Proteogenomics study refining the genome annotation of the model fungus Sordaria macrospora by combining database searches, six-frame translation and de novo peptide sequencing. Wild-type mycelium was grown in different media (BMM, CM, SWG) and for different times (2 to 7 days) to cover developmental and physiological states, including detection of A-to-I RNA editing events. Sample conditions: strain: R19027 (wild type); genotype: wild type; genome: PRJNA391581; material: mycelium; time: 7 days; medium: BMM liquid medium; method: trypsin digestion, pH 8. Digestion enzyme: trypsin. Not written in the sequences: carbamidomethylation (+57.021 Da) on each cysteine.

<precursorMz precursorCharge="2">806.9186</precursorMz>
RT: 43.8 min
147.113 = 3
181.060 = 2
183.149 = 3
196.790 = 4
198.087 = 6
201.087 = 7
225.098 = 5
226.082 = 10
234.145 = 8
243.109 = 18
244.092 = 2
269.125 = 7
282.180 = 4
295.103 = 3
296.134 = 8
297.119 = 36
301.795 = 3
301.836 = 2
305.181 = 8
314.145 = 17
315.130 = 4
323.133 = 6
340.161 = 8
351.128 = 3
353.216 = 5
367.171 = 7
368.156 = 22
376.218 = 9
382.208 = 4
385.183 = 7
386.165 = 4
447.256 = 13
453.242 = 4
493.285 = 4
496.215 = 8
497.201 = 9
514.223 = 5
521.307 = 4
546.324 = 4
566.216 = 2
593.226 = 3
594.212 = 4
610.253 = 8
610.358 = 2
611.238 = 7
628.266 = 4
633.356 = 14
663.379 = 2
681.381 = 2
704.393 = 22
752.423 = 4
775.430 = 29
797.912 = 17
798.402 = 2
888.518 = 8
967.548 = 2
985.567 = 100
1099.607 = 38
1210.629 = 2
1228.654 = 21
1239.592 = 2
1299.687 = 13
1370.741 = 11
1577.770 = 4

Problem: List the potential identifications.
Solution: QNAAENPIAASVAAASK (almost certain, 99%)

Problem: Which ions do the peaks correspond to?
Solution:
y11 985.567
y12 1099.607
b3-NH3 297.119
y9 775.430
y8 704.393
b4-NH3 368.156
y13 1228.654
b2 243.109
b3 314.145
p-H2O^2+ 797.912
y7 633.356
y5 447.256
y14 1299.687
b2-NH3 226.082
y4 376.218
b5-NH3 497.201
y2 234.145
y10 888.518
b6-H2O 610.253
b5-H2O 496.215
y3 305.181
b3-H2O 296.134
internal AE 201.087
b4 385.183
b4-H2O 367.171
b6-NH3 611.238
b2-H2O 225.098
b5 514.223
internal PIAA 353.216
internal AEN 315.130
y6 546.324
y11^2+ 493.285
b6 628.266
internal NAAE 386.165
internal PIA 282.180
y1 147.113
internal EN 244.092
p-NH3^2+ 798.402
y11-H2O 967.548

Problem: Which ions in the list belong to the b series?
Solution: b2, b3, b4, b5 and b6.

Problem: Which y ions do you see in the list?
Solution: y1, y2, y3, y4, y5, y6, y7, y8, y9, y10, y11, y12, y13 and y14.

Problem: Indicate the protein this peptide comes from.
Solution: AP complex subunit beta (SMACR_06034, A0A8S8ZAG0), residues 603 to 619.

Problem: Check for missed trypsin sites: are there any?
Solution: Count: 0.